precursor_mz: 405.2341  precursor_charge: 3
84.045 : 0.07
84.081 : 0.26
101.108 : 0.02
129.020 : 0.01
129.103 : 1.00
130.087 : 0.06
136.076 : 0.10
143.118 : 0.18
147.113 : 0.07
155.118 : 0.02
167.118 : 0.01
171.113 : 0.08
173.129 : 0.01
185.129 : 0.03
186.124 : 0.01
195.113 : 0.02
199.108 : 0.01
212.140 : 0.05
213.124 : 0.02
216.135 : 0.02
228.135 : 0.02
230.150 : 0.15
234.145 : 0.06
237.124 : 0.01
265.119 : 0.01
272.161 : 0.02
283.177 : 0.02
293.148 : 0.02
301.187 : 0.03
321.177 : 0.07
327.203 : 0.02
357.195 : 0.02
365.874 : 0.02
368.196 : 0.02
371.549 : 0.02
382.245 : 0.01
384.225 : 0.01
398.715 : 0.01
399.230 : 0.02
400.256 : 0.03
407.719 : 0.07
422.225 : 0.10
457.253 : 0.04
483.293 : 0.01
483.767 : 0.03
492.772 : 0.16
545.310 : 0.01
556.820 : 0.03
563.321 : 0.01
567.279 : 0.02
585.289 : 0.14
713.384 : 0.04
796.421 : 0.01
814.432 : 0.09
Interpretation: TKAVTKYTSSK 99%
Molecular formula: C53H92N14O18; Error: +7.5 ppm; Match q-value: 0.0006; Neutral mass: 1212.680 Da
Annotation:
84.081  immonium K-NH3
101.108  immonium K
129.103  y1-H2O
130.087  y1-NH3
136.076  immonium Y
143.118  internal AV-CO
147.113  y1
171.113  internal AV
212.140  b2-H2O
213.124  b2-NH3
216.135  y2-H2O
230.150  b2
234.145  y2
237.124  internal YT-CO
265.119  internal YT
272.161  internal AVT
283.177  b3-H2O
293.148  y5^2+
301.187  b3
321.177  y3
357.195  y6^2+
371.549  y10^3+
382.245  b4-H2O
398.715  y7-H2O^2+
399.230  precursor-H2O^3+
400.256  b4
407.719  y7^2+
422.225  y4
457.253  y8^2+
483.293  b5-H2O
483.767  y9-H2O^2+
492.772  y9^2+
556.820  y10^2+
567.279  y5-H2O
585.289  y5
713.384  y6
796.421  y7-H2O
814.432  y7

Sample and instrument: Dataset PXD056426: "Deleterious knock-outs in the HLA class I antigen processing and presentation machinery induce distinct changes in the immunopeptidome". The sample derives from Homo sapiens. Sample details: strain: HAP1; material: cultured cells; extract: HLA class I immunopeptides (W6/32 immunoprecipitation). Enzyme field: none; sample not digested. MS2 spectra: HCD, acquired on Q Exactive HF.